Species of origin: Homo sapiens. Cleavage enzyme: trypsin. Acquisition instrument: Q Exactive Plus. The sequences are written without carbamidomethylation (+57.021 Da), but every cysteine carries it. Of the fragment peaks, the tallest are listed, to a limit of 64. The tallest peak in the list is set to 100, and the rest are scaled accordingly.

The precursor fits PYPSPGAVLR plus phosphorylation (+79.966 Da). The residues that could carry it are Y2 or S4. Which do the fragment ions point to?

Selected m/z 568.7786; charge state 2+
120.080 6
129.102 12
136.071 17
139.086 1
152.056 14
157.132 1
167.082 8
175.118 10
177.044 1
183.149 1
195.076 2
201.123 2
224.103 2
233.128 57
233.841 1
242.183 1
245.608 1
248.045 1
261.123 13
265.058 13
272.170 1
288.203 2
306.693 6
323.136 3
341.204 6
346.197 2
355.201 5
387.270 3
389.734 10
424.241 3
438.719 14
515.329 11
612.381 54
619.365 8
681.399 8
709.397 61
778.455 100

Site assignment: S4 (PYPS[Phospho]PGAVLR). The observation of b2 at 261.123 and y8^2 at 438.719 is consistent with S4 and inconsistent with Y2.

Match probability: 0.99
Peaks accounted for: {"175.118": "y1", "233.128": "a2", "261.123": "b2", "265.058": "internal PS[Phospho]", "288.203": "y2", "306.693": "y6^2", "341.204": "y7-H3PO4^2", "387.270": "y3", "389.734": "y8-H3PO4^2", "438.719": "y8^2", "515.329": "y5", "612.381": "y6", "681.399": "y7-H3PO4", "778.455": "y8-H3PO4"}